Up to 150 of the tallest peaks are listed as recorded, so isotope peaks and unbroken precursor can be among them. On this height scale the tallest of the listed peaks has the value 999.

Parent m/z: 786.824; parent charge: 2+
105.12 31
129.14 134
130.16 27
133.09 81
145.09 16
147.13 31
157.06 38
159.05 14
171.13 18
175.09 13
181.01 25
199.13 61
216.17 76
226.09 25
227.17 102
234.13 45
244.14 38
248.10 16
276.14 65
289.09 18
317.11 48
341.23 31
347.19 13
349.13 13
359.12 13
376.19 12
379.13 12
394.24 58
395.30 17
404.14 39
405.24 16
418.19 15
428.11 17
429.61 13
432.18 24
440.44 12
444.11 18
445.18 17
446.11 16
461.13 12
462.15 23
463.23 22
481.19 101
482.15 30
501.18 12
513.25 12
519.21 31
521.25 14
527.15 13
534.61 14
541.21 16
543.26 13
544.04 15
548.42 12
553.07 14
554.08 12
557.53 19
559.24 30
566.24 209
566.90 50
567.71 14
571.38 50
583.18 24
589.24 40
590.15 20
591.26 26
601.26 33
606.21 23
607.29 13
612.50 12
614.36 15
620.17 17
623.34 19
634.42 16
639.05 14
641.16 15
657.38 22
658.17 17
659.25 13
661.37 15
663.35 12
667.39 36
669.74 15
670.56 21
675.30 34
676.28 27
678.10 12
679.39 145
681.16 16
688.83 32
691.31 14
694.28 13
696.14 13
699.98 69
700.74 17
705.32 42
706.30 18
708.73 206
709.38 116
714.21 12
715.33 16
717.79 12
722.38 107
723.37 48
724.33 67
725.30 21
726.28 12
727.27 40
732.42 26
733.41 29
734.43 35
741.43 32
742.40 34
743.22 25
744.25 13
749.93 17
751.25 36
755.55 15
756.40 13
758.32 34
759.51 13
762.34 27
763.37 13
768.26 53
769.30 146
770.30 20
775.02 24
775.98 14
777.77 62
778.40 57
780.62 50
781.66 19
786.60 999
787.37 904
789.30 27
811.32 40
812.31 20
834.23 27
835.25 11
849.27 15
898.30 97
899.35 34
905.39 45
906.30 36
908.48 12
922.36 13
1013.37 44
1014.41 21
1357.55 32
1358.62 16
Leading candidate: GVC[Carbamidomethyl]DKDSSGWSC[Carbamidomethyl]SK [99%]
Modifications: carbamidomethylation on C3 and carbamidomethylation on C12; Molecular formula: C62H97N19O25S2; Calculated mass: 1571.6344 Da; Intensity explained: 22%; Backbone bonds with an ion: 13 of 13; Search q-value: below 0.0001; Protein: ATP-dependent RNA helicase DDX3Y (Ddx3y, Q62095); Protein positions: 52-65; Organism: Mus musculus; Residues whose order the peaks leave open: none
Fragment ions:
129.14  a2
147.13  y1
157.06  b2
159.05  imm W
234.13  y2
289.09  a3
317.11  b3
376.19  y3-H2O
394.24  y3
395.30  y3+i
404.14  a4
432.18  b4
481.19  y4
482.15  y4+i
543.26  b5-NH3
571.38  y10^2
657.38  b6-H2O
667.39  y5
675.30  b6
708.73  y12^2
724.33  y6
725.30  y6+i
758.32  y13^2
762.34  b7
763.37  b7+i
777.77  parent-H2O^2
811.32  y7
812.31  y7+i
849.27  b8
898.30  y8
899.35  y8+i
1013.37  y9
1014.41  y9+i

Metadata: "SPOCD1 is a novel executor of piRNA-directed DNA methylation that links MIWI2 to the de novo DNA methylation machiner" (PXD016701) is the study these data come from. The biological source of the sample is Mus musculus. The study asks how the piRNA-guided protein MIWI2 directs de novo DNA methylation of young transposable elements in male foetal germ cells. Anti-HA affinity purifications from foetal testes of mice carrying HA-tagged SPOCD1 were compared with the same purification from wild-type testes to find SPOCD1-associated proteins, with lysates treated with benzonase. Conditions of this sample: material: foetal testis; time: embryonic day 16.5; genotype: wild type; treatment: benzonase; extract: anti-HA immunoprecipitation. Digestion of the proteins employed trypsin. Fragmentation: HCD; instrument: Orbitrap Fusion Lumos. The fragment scans are low resolution (about ±0.5 m/z).